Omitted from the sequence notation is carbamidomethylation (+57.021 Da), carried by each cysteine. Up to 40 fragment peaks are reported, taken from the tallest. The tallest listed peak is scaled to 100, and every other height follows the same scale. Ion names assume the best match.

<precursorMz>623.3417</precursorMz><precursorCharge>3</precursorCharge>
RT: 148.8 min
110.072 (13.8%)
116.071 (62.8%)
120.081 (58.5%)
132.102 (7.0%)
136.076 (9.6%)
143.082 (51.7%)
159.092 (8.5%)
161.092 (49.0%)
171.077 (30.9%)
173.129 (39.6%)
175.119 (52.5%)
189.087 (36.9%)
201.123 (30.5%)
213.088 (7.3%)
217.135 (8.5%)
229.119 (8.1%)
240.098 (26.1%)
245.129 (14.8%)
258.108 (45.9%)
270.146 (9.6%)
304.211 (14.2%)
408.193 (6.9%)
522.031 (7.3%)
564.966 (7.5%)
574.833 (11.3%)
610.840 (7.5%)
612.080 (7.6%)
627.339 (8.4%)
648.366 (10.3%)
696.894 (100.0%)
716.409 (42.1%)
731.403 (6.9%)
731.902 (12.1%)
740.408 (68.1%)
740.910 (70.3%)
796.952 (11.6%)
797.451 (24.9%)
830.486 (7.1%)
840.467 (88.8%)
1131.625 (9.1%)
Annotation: 175.12 = y1 +R, 716.41 = y6, 574.83 = y9++ +YLR, 648.37 = y10++ +F, 696.89 = y11++ +P, 740.41 = y12++ +S, 796.95 = y13++ +L, 840.47 = y14++ +S, 189.09 = b2 +ST, 1131.63 = y9-NH3, 731.40 = y12-H2O++, 731.90 = y12-NH3++, 171.08 = b2-H2O, 258.11 = b3-H2O, 161.09 = a2, 173.13 = int. SL-CO, 201.12 = int. SL, 217.14 = int. PF-CO, 245.13 = int. PF, 408.19 = int. PFY, 120.08 = imm F, 136.08 = imm Y, 740.91 = y12++ 13C
Rank 1: STSLSPFYLRPPSFLR - 0.99
PTMs: none
Theoretical neutral mass: 1866.9992 Da
Precursor mass error: +2.2 ppm
Matched intensity: 74%
Cleavages seen: 8 of 15
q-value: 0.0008
Source protein: Alpha-crystallin B chain (CRYAB, P02511)
Residues: 41-56
Measured neutral mass: 1867.003 Da
Residues whose order the peaks leave open: S1-T2, Y8-R10, P11-L15

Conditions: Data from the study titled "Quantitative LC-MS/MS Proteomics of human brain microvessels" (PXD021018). Organism of origin: Homo sapiens. Sample conditions: material: brain microvessels; extract: tryptic peptides (FASP). Protein digestion was performed with trypsin. The measurements used Q Exactive HF as the mass spectrometer and HCD for fragmentation.